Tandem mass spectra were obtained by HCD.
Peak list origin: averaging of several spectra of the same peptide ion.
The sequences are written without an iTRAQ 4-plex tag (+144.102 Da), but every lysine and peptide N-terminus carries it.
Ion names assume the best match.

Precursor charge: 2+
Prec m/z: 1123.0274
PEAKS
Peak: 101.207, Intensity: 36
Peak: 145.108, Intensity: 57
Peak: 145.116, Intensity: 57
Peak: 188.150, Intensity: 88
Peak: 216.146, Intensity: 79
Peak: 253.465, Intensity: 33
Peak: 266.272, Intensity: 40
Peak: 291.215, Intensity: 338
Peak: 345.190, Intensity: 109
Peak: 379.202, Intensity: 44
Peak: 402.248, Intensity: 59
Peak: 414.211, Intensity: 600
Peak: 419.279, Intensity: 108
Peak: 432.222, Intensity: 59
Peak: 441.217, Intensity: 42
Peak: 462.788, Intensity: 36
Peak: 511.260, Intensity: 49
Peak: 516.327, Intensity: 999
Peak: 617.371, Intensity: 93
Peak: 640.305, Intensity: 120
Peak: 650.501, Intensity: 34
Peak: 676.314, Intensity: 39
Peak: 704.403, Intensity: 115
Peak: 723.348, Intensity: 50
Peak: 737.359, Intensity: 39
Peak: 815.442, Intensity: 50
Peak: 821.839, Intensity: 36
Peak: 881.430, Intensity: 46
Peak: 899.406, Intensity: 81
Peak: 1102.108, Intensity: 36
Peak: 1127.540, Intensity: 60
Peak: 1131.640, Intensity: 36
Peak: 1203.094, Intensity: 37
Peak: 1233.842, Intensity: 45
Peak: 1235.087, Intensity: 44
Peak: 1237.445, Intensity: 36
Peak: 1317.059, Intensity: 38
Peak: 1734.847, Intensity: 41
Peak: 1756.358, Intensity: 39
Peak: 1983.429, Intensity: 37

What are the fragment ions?
291.22,y1 +K
419.28,y2 +Q
516.33,y3 +P
617.37,y4 +T
704.40,y5 +S
216.15,b1 +A
345.19,b2 +E
402.25,y2-NH3
815.44,y6-NH3
414.21,b3-H3PO4
511.26,b4-H3PO4
640.31,b5-H3PO4
1127.54,b10-H3PO4
188.15,a1
145.11,cleaved tag

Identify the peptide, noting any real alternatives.
AES(ph)PETSAVESTQSTPQK
Reliability: very likely, 95%

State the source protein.
Sister chromatid cohesion protein PDS5 homolog B (Pds5b, Q4VA53), residues 1354 to 1371.